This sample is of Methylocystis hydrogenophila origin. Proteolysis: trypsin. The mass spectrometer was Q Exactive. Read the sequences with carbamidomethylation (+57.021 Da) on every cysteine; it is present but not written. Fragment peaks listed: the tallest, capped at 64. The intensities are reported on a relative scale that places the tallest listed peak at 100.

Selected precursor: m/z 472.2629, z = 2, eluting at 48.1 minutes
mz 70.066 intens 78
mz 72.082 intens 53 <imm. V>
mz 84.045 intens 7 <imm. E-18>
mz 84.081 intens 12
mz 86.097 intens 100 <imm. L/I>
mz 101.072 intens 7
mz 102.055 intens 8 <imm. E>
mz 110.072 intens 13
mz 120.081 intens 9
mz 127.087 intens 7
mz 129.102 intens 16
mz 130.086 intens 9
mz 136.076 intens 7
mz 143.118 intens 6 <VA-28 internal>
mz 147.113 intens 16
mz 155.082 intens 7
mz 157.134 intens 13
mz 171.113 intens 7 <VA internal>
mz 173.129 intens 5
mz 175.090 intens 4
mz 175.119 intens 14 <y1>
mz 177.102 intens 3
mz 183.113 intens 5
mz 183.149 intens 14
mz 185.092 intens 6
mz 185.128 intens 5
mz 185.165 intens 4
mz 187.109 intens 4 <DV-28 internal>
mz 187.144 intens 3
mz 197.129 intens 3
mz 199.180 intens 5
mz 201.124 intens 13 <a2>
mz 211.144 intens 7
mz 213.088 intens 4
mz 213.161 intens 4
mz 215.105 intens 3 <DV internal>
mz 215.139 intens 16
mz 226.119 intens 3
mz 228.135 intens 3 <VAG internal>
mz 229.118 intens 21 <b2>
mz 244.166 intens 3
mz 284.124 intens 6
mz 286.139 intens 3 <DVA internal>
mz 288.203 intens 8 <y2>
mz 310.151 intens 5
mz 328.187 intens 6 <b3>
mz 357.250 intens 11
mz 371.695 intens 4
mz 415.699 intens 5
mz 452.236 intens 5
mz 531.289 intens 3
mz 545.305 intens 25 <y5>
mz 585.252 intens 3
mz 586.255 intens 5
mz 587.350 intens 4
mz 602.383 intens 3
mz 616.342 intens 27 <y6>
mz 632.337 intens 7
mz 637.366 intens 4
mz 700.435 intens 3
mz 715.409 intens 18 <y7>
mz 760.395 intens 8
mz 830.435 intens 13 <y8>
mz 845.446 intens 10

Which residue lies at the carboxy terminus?
Arginine, i.e. R.

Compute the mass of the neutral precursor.
First m/z − 1.00728, then × 2: 942.511 Da.

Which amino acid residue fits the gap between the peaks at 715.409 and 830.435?
That is a gap of 115.026, so it matches aspartate (D) (residue mass 115.027).

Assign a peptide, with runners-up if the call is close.
IDVAGAELR
Assignment confidence: 99%
Close rivals: none close

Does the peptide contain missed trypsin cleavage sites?
No missed cleavages.

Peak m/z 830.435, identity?
Peak m/z 830.435 -> y8: the last 8 residues (DVAGAELR), charge 1+.

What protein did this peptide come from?
8-amino-7-oxononanoate synthase (EHO51_02015, A0A3G8M396, Methylocystis rosea), residues 288 to 296.